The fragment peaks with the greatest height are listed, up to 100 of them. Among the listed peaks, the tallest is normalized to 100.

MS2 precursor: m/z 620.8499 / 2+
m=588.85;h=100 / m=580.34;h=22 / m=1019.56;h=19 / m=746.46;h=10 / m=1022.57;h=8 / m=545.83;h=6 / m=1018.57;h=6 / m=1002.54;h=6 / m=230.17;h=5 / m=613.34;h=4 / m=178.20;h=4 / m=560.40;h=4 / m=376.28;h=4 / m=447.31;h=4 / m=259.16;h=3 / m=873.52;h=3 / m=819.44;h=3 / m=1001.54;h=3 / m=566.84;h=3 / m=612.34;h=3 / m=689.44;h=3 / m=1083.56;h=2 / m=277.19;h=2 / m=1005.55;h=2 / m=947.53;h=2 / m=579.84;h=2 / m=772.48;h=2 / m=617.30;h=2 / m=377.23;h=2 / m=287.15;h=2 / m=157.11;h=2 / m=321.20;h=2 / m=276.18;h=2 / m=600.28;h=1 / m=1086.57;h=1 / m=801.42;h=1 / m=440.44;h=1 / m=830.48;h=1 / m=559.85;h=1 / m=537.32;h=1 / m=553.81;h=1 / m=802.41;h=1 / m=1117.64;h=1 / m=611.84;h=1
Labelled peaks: y1 +K[+229.1629] at 376.28, y2 +A at 447.31, y3 +L at 560.40, y4 +E at 689.44, y5-CH4SO at 772.48, y5-NH3 at 819.44, y6-CH4SO at 873.52, b2-NH3 at 287.15, b5-CH4SO at 617.30, b7-CH4SO at 801.42, a2 at 276.18, a3 at 377.23, prec-CH4SO^2+ at 588.85, prec-H2O^2+ at 611.84, prec-NH3^2+ at 612.34, whole tag at 230.17
Assignment: RFTM[+15.9949]ELAK[+229.1629] - 80%; or none of these - 20%
Measured neutral mass: 1239.685 Da

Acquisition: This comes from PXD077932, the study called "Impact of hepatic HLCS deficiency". The sample analysed here came from Mus musculus. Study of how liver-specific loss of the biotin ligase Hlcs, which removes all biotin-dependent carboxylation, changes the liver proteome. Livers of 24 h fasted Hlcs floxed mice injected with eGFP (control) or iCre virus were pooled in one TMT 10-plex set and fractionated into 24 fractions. Experimental condition: run type: fraction series; material: liver; genotype: Hlcs floxed; time: 24 h fasted; tmt mix: eGFP-injected control and iCre-injected Hlcs liver knockout; fraction: 19. Protease: trypsin. Instrument: Orbitrap Fusion Lumos; fragmentation: HCD.